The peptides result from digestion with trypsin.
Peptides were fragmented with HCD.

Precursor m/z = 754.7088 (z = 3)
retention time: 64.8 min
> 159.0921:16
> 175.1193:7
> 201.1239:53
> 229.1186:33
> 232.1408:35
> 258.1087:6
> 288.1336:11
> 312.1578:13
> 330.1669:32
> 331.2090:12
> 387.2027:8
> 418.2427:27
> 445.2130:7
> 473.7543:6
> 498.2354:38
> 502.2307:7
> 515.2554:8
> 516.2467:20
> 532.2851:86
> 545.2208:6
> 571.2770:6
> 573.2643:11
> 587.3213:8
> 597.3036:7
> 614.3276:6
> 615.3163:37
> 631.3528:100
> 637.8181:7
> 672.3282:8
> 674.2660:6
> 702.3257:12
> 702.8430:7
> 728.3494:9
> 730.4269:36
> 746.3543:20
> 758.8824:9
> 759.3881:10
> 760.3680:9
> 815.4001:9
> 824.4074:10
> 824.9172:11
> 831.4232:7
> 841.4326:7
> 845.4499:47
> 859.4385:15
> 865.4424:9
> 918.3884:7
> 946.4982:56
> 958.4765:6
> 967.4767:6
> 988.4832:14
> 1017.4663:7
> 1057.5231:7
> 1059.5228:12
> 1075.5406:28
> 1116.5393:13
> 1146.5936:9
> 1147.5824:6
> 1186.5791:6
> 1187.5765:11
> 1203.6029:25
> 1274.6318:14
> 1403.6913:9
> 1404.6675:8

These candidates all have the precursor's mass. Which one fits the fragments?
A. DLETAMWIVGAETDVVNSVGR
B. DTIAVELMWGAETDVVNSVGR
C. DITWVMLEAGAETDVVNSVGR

C fits best. Matched b and y ions stand at 17 for A, 17 for B and 27 for C.

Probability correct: 0.99
Ions assigned: 159.0921 [imm. W], 175.1193 [y1], 201.1239 [a2], 229.1186 [b2], 232.1408 [y2], 258.1087 [int EAG], 288.1336 [int TW], 312.1578 [b3-H2O], 330.1669 [b3], 331.2090 [y3], 387.2027 [int TWV], 418.2427 [y4], 445.2130 [int MLEA], 473.7543 [y9^2], 498.2354 [b4-H2O], 515.2554 [y5-NH3], 516.2467 [b4], 532.2851 [y5], 587.3213 [a5], 597.3036 [b5-H2O], 614.3276 [y6-NH3], 615.3163 [b5], 631.3528 [y6], 637.8181 [y13^2], 728.3494 [b6-H2O], 730.4269 [y7], 746.3543 [b6], 758.8824 [y15^2], 759.3881 [y15^2 iso1], 815.4001 [y16-H2O^2], 824.4074 [y16^2], 841.4326 [b7-H2O], 845.4499 [y8], 859.4385 [b7], 946.4982 [y9], 958.4765 [y18-NH3^2], 988.4832 [b8], 1057.5231 [y10-H2O], 1059.5228 [b9], 1075.5406 [y10], 1116.5393 [b10], 1186.5791 [y12-NH3], 1187.5765 [b11], 1203.6029 [y12], 1274.6318 [y13], 1403.6913 [y14]